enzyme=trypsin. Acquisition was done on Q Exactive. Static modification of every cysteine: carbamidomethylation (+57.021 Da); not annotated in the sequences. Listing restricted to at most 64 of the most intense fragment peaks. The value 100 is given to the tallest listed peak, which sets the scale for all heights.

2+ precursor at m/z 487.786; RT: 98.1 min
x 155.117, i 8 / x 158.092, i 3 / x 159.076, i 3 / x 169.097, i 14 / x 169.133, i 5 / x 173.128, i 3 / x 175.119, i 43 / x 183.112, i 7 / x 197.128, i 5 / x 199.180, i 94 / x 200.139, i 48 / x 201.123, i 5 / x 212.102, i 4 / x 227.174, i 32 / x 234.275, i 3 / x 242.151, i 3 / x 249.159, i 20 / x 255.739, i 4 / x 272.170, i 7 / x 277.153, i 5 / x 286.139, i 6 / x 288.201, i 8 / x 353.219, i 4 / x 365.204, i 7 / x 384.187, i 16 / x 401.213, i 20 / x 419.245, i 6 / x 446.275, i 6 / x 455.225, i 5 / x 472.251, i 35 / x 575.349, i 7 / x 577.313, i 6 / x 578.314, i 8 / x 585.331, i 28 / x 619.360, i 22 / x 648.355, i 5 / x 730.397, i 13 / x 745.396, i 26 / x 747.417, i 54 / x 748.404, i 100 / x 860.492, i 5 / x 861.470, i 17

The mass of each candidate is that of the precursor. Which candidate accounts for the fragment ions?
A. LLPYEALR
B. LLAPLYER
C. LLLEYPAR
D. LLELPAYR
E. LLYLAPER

Candidate E: LLYLAPER. b and y ions that find a matching peak: 5 for A, 4 for B, 4 for C, 5 for D and 7 for E.

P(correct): 0.99
Peak annotations: 158.092 = y1-NH3, 169.097 = int(AP), 175.119 = y1, 199.180 = a2, 227.174 = b2, 249.159 = int(LY-CO), 277.153 = int(LY), 384.187 = y3-NH3, 401.213 = y3, 455.225 = y4-NH3, 472.251 = y4, 585.331 = y5, 730.397 = y6-H2O, 748.404 = y6, 861.470 = y7